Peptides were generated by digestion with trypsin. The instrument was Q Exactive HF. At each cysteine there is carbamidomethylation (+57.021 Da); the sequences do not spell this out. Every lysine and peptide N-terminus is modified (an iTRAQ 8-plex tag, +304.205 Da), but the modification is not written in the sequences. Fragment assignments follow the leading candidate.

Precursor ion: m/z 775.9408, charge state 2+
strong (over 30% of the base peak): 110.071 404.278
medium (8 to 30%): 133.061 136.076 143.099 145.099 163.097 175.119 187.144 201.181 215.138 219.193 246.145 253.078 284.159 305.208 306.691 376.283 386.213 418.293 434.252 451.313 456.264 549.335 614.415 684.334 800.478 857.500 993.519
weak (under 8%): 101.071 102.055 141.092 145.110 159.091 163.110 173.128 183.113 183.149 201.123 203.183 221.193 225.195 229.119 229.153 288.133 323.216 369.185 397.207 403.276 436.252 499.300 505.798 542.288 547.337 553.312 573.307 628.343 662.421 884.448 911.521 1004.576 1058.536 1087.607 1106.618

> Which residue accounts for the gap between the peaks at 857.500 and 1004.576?
The spacing of 147.076 matches phenylalanine (F), whose residue mass is 147.068.

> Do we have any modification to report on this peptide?
No, none.

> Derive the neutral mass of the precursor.
1549.867 Da [(m/z − 1.00728) × 2].

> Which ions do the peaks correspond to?
y1 +N = 133.061, y2 +L = 246.145, b1 +V = 404.278, b3 +PI = 614.415, b5 +GE = 800.478, b6 +G = 857.500, b7 +F = 1004.576, y2-NH3 = 229.119, b8-H2O = 1087.607, a1 = 376.283, int PIGE = 397.207, imm(E) = 102.055

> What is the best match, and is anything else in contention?
VPIGEGFTVTLN
Match probability: 0.99